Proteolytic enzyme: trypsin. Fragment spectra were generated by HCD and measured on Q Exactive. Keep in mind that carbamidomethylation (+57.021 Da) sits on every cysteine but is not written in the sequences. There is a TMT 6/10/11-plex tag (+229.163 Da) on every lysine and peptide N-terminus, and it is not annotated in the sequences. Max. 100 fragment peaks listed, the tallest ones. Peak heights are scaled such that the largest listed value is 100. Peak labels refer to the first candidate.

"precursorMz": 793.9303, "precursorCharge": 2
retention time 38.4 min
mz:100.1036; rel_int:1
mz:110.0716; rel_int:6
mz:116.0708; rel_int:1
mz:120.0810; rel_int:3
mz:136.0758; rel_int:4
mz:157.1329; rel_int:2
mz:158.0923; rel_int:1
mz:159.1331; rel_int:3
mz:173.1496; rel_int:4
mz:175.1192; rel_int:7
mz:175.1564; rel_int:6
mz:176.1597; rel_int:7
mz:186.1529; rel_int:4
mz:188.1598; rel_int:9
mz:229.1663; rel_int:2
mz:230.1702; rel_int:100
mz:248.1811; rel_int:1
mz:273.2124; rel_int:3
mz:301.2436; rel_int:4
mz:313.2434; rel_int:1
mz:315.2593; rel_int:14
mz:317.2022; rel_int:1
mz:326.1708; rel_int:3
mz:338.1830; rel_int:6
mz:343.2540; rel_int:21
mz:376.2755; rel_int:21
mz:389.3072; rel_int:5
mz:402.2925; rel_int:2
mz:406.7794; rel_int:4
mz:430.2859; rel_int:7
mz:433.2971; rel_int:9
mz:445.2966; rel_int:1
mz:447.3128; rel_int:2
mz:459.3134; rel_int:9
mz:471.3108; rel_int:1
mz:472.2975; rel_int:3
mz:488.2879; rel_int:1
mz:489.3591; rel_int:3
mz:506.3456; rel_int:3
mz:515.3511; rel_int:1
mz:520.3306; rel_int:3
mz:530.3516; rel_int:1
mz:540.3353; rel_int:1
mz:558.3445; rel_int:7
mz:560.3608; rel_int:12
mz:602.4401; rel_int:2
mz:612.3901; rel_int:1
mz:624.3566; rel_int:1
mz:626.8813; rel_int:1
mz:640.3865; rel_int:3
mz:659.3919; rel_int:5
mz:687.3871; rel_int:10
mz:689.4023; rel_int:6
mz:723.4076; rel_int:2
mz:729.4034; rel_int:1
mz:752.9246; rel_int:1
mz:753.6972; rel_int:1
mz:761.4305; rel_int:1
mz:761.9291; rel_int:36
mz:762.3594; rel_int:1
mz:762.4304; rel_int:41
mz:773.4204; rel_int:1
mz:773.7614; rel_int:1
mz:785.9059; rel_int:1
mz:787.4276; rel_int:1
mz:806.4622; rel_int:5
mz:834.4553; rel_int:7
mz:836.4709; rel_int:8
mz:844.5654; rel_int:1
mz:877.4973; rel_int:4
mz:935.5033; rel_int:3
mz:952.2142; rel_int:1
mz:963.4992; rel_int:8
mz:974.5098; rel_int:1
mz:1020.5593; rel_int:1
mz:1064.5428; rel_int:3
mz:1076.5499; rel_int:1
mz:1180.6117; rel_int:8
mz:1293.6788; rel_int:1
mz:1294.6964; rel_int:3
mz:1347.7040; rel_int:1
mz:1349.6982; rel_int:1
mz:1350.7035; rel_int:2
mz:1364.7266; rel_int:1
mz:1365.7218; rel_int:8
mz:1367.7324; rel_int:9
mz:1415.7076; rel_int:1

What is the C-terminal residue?
Lysine, K.

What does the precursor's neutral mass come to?
By the relation M = (m/z − 1.00728) × 2, M is 1585.846 Da.

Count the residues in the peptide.
Residue count: 9.

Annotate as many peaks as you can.
120.0810 → immonium F
230.1702 → intact tag
315.2593 → a1
343.2540 → b1
376.2755 → y1
402.2925 → a2
430.2859 → b2
459.3134 → y2-64
530.3516 → a3
540.3353 → b3-18
558.3445 → b3
560.3608 → y3-64
624.3566 → y3
659.3919 → a4
687.3871 → b4
689.4023 → y4-64
761.9291 → p-64^2+
762.4304 → p-64^2+ isotope
806.4622 → a5
834.4553 → b5
836.4709 → y5-64
935.5033 → a6
963.4992 → b6
1064.5428 → b7
1180.6117 → y8-64

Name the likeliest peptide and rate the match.
#1 ISQEFETM(+15.99)K - 0.99

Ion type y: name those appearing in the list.
y1 and y3.

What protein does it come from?
GRIP and coiled-coil domain-containing protein 2 (Gcc2, Q8CHG3), residues 496 to 504.

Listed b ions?
b1, b2, b3, b4, b5, b6 and b7.

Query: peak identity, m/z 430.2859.
Ion: b2. m/z: 430.2859. Corresponds to the first 2 residues (IS), charge 1+.